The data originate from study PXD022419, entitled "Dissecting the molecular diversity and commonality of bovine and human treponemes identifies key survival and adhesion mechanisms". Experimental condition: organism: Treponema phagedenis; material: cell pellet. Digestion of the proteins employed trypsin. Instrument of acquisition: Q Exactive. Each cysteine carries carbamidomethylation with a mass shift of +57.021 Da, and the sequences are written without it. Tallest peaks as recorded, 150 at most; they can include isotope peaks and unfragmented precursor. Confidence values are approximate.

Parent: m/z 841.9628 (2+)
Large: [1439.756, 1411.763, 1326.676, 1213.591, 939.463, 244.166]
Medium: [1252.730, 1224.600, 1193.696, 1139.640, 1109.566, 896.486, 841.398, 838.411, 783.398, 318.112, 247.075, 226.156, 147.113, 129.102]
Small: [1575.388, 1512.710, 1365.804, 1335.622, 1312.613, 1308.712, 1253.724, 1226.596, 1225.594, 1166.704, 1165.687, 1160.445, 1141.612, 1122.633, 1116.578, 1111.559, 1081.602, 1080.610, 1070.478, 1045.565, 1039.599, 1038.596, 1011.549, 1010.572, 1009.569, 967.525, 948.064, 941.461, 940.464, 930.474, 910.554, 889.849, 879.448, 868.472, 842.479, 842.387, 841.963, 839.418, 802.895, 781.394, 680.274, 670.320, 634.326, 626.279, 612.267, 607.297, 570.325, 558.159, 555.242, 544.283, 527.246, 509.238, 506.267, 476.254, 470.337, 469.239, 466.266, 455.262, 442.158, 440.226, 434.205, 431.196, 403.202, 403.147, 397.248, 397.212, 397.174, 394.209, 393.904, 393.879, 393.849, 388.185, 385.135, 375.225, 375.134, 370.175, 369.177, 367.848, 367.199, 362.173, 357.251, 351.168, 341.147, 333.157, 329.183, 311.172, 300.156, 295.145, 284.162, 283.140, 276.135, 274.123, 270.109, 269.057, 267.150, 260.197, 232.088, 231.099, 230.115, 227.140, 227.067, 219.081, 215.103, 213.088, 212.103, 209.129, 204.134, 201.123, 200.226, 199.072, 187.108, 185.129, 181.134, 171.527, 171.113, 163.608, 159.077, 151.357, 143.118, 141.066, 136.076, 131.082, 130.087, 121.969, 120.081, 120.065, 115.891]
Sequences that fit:
1. MDALITERPADLLPK, probability 99%
Modifications: none
Calculated monoisotopic mass: 1681.9073 Da
Error: +2.2 ppm
Share of listed intensity explained: 62%
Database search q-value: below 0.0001
Neutral mass: 1681.911 Da
Order taken from the database: M1-D2, E7-R8, P9-D11
Peak identities:
m/z 147.11: y1
m/z 244.17: y2
m/z 357.25: y3
m/z 470.34: y4
m/z 1038.60: y9
m/z 1139.64: y10
m/z 570.33: y10²⁺
m/z 1252.73: y11
m/z 1365.80: y12
m/z 247.08: b2
m/z 318.11: b3
m/z 431.20: b4
m/z 544.28: b5
m/z 930.47: b8
m/z 1213.59: b11
m/z 607.30: b11²⁺
m/z 1326.68: b12
m/z 1439.76: b13
m/z 129.10: y1-H2O
m/z 130.09: y1-NH3
m/z 226.16: y2-H2O
m/z 227.14: y2-NH3
m/z 219.08: a2
m/z 403.20: a4
m/z 1411.76: a13
m/z 841.96: precursor²⁺
m/z 185.13: internal AL
m/z 213.09: internal TE-H2O
m/z 231.10: internal TE
m/z 300.16: internal DAL
m/z 397.21: internal PADL
m/z 440.23: internal RPAD
m/z 1039.60: y9+i
m/z 1253.72: y11+i